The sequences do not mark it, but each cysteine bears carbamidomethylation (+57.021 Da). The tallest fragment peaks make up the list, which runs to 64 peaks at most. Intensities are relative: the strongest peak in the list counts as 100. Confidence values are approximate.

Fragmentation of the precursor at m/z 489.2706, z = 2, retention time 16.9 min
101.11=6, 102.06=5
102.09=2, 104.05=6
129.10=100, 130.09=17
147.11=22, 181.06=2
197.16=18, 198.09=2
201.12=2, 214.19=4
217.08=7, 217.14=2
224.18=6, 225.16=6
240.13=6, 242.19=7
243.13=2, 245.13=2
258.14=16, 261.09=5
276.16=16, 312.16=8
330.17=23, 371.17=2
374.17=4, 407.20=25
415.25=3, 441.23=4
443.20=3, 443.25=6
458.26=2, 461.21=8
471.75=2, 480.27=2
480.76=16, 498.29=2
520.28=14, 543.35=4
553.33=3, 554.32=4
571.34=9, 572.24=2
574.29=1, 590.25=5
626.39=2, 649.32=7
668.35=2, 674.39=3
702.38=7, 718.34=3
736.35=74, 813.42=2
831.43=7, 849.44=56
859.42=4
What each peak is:
| m/z | ion |
|---|---|
| 147.11 | y1 |
| 276.16 | y2 |
| 407.20 | y3 |
| 520.28 | y4 |
| 649.32 | y5 |
| 736.35 | y6 |
| 849.44 | y7 |
| 242.19 | b2 |
| 458.26 | b4 |
| 571.34 | b5 |
| 702.38 | b6 |
| 831.43 | b7 |
| 129.10 | y1-H2O |
| 130.09 | y1-NH3 |
| 258.14 | y2-H2O |
| 718.34 | y6-H2O |
| 224.18 | b2-H2O |
| 225.16 | b2-NH3 |
| 441.23 | b4-NH3 |
| 554.32 | b5-NH3 |
| 813.42 | b7-H2O |
| 101.11 | a1 |
| 214.19 | a2 |
| 543.35 | a5 |
| 674.39 | a6 |
| 480.27 | precursor-H2O^2 |
| 480.76 | precursor-NH3^2 |
| 201.12 | int(LS) |
| 217.08 | int(SE) |
| 217.14 | int(IM-CO) |
| 243.13 | int(EI) |
| 245.13 | int(IM) |
| 261.09 | int(ME) |
| 312.16 | int(LSE-H2O) |
| 330.17 | int(LSE) |
| 374.17 | int(EIM) |
| 443.25 | int(LSEI) |
| 461.21 | int(SEIM) |
| 102.06 | immonium E |
| 104.05 | immonium M |
Sequence: KLSEIMEK, almost certain, 99%
Elemental formula: C42H76N10O14S | Calculated monoisotopic mass: 976.5263 Da | Error: +0.3 ppm | Share of listed intensity explained: 90% | Bonds covered: 7 of 7 | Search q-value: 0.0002 | Taxon: Homo sapiens | Measured neutral mass: 976.527 Da | Order taken from the database: none

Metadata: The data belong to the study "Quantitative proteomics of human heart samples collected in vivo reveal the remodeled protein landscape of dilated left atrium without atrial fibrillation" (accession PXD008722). Derived from Homo sapiens. The sample: material: right atrium biopsy; clinical group: mitral valve regurgitation; fraction: 1. The proteins were cleaved with trypsin. MS/MS on Q Exactive, fragmentation by HCD.